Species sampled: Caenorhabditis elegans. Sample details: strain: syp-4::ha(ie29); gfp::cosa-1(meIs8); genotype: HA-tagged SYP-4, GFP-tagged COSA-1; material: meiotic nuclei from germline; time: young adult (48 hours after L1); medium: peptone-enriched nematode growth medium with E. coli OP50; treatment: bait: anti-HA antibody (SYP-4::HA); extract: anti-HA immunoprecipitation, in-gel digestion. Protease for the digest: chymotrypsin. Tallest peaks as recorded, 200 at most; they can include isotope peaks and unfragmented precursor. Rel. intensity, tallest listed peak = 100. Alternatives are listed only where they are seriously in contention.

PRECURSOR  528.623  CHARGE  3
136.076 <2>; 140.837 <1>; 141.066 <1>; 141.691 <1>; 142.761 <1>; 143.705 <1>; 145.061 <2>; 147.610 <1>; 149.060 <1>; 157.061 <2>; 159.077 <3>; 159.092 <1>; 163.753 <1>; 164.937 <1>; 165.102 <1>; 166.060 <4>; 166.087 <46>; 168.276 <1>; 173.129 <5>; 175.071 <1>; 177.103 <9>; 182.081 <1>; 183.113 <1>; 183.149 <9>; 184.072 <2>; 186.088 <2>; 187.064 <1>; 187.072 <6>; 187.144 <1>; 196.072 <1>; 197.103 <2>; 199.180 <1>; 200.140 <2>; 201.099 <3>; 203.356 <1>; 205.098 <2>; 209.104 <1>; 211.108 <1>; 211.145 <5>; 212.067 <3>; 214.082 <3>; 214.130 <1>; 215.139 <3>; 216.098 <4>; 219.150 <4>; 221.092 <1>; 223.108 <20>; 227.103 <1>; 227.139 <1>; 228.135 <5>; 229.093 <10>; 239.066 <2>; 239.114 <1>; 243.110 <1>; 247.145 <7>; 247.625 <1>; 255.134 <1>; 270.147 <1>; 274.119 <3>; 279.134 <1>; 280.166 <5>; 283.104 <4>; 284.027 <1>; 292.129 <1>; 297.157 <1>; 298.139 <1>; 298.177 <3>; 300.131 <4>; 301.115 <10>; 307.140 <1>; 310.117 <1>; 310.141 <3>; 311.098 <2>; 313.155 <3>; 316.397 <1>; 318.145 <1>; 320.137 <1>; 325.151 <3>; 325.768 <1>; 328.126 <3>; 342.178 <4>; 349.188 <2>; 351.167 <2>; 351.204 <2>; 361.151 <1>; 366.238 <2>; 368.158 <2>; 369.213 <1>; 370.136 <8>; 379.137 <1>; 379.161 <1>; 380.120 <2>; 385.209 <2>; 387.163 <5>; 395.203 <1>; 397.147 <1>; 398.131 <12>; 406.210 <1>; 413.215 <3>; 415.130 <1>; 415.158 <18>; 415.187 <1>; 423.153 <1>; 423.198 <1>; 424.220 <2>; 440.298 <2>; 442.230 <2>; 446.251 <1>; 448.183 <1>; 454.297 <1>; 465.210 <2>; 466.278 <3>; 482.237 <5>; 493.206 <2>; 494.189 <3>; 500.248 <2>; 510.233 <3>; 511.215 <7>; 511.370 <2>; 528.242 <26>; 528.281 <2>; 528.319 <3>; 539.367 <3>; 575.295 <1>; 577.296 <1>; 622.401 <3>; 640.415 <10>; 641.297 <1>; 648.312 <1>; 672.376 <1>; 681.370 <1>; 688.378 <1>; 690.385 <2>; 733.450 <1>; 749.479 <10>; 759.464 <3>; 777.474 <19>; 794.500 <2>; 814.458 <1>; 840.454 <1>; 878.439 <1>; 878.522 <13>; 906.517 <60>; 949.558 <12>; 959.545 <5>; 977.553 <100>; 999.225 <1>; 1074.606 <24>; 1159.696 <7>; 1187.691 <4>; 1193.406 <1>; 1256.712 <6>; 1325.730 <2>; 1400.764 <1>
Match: GRLIVTHEAPISSGF
Confidence in the match: firm
PTMs: none; Monoisotopic mass: 1582.8467 Da; Bonds covered: 12 of 14; Source protein: 2-oxoisovalerate dehydrogenase subunit beta, mitochondrial (bckd-1b, Q93619); Protein positions: 297-311; Observed mass: 1582.847 Da; Specificity: one end was not made by the enzyme; Order taken from the database: G1-R2
Fragment matches: y1 at 166.087, y2 at 223.108, y3 at 310.141, b2 at 214.130, b4 at 440.298, b5 at 539.367, b6 at 640.415, b7 at 777.474, b8 at 906.517, b9 at 977.553, b10 at 1074.606, b11 at 1187.691, y2-H2O at 205.098, y3-H2O at 292.129, y4-H2O at 379.161, b2-NH3 at 197.103, b6-H2O at 622.401, b7-H2O at 759.464, b9-H2O at 959.545, b12-H2O at 1256.712, b13-H2O(2+) at 672.376, b14-H2O at 1400.764, a5 at 511.370, a7 at 749.479, a8 at 878.522, a9 at 949.558, a11 at 1159.696, SG internal at 145.061, SS-H2O internal at 157.061, SS internal at 175.071, PI-CO internal at 183.149, PI internal at 211.145, TH internal at 239.114, PIS-H2O internal at 280.166, EAP internal at 298.139, PIS internal at 298.177, THE internal at 368.158, APIS internal at 369.213, PISS internal at 385.209, PISSG internal at 442.230